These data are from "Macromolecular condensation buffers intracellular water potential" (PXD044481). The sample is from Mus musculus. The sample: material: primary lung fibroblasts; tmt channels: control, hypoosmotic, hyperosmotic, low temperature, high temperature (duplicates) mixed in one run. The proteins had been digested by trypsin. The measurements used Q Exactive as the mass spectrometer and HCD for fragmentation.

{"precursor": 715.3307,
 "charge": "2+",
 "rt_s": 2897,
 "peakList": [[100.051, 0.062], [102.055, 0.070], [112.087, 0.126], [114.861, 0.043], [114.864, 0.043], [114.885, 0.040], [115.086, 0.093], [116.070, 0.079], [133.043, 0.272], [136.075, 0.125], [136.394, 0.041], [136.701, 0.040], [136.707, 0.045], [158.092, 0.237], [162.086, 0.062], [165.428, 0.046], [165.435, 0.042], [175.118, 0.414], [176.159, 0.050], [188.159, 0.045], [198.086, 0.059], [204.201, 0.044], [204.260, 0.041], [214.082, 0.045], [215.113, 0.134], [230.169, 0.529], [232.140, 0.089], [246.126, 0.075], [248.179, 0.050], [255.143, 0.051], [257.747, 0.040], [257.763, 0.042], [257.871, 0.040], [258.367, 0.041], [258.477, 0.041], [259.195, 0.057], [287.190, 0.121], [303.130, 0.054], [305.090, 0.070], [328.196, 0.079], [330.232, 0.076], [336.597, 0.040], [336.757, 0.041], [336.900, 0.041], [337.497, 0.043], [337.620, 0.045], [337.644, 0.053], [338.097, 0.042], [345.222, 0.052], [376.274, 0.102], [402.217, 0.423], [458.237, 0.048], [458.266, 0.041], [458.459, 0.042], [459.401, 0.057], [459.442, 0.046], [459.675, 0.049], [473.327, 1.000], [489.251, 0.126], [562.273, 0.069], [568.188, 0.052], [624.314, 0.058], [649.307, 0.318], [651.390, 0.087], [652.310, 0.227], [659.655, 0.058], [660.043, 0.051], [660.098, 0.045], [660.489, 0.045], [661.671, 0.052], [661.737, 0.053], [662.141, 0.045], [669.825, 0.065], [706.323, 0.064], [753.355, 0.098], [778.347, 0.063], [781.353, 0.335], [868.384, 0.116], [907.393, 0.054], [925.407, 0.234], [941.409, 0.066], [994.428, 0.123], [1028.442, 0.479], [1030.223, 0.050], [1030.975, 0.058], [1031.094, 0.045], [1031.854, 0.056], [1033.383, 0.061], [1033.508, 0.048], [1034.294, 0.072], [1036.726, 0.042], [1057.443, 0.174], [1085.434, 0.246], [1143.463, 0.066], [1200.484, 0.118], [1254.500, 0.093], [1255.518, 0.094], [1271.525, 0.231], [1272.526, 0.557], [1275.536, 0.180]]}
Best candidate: [TMT6plex]-GDSYESGC[Carbamidomethyl]LGR
Reliability: 99%
Modifications: a TMT 6/10/11-plex tag on the N-terminus and carbamidomethylation on C8; Monoisotopic mass: 1428.6506 Da; Mass error: -2.6 ppm; Bonds covered: 10 of 10; From protein: Transmembrane protein 50B (Tmem50b, Q9D1X9); Organism: Mus musculus; Precursor neutral mass: 1428.647 Da; Order taken from the database: none
Peak labels: 175.118 -> y1, 232.140 -> y2, 345.222 -> y3, 562.273 -> y5, 649.307 -> y6, 778.347 -> y7, 941.409 -> y8, 1028.442 -> y9, 1143.463 -> y10, 287.190 -> b1, 402.217 -> b2, 489.251 -> b3, 652.310 -> b4, 781.353 -> b5, 868.384 -> b6, 925.407 -> b7, 1085.434 -> b8, 158.092 -> y1-NH3, 215.113 -> y2-NH3, 328.196 -> y3-NH3, 907.393 -> b7-H2O, 259.195 -> a1, 624.314 -> a4, 753.355 -> a5, 1057.443 -> a8, 706.323 -> prec-H2O^2+, 305.090 -> internal-SGC[Carbamidomethyl], 102.055 -> imm. E, 112.087 -> imm. R-NH3, 133.043 -> imm. C(cam), 136.075 -> imm. Y, 230.169 -> whole tag